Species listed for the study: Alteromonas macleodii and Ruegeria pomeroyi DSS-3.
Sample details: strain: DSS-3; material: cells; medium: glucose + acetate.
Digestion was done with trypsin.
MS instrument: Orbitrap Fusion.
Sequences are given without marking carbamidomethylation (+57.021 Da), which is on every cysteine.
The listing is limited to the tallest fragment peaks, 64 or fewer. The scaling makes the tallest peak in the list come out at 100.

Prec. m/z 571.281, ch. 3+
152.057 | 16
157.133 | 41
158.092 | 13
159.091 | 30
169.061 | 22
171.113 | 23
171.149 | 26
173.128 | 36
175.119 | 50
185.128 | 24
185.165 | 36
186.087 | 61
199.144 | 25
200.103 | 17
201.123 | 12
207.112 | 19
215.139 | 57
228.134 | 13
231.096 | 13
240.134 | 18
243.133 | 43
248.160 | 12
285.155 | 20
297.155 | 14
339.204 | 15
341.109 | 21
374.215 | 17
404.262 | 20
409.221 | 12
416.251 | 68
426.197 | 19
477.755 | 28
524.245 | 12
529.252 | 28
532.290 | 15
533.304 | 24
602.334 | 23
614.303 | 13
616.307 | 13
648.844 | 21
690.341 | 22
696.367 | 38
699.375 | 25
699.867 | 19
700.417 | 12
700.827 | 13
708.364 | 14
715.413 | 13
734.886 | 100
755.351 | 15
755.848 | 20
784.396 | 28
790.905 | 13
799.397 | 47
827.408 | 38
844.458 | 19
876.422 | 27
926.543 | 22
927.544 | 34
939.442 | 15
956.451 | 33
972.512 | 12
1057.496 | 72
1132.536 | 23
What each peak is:
| m/z | ion |
|---|---|
| 157.133 | a2 |
| 158.092 | y1-NH3 |
| 175.119 | y1 |
| 185.128 | b2 |
| 404.262 | y3 |
| 524.245 | b6-H2O |
| 529.252 | y8 2+ |
| 533.304 | y4 |
| 614.303 | y10 2+ |
| 696.367 | y5 |
| 755.351 | y13-H2O 2+ |
| 755.848 | y13-NH3 2+ |
| 827.408 | y6 |
| 956.451 | y7 |
| 1057.496 | y8 |
Sequences that fit:
1) LAQGDGITEMYEKTR	99%
Theoretical neutral mass: 1710.8247 Da | Backbone bonds with an ion: 9 of 14 | Species: Ruegeria pomeroyi
Looks chimeric with: AVQEIWPATK [z=2] - b2 171.113, y2 248.160, y4 416.251, y6 715.413, y7 844.458, y8 972.512